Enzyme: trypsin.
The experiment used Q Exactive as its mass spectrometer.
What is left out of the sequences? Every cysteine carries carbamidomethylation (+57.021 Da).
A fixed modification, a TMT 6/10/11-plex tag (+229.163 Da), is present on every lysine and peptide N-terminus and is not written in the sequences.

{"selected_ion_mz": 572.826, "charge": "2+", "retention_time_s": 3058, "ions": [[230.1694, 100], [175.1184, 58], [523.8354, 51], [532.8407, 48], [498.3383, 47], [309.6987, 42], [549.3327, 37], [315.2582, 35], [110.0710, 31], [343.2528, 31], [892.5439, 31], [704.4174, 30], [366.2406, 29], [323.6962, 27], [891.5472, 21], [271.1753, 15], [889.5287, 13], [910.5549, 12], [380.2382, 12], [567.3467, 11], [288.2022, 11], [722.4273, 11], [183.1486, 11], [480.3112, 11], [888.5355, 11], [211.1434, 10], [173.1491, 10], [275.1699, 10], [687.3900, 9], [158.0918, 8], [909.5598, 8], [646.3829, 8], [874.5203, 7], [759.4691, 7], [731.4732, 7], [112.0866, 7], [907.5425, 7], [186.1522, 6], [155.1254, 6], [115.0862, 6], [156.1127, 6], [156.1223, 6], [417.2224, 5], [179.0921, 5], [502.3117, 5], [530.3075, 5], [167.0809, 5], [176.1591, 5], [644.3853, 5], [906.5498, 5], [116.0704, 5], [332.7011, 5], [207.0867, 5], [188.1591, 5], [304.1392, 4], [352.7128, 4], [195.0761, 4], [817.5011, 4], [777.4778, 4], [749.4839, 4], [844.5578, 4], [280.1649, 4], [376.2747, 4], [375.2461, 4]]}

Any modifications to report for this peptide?
Yep: phosphorylation on S3.

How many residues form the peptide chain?
7 residues in total.

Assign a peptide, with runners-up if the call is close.
IHS(+79.97)PIIR
Confidence: confident, 99%

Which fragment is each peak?
mz,ion
175.12,y1
288.20,y2
498.34,y4
343.25,b1
480.31,b2
158.09,y1-NH3
271.18,y2-NH3
704.42,y6-H3PO4
352.71,y6-H3PO4^2
549.33,b3-H3PO4
646.38,b4-H3PO4
323.70,b4-H3PO4^2
759.47,b5-H3PO4
380.24,b5-H3PO4^2
315.26,a1
523.84,precursor-H3PO4^2
183.15,internal-PI-CO
211.14,internal-PI
110.07,imm H
112.09,imm R-NH3
230.17,cleaved tag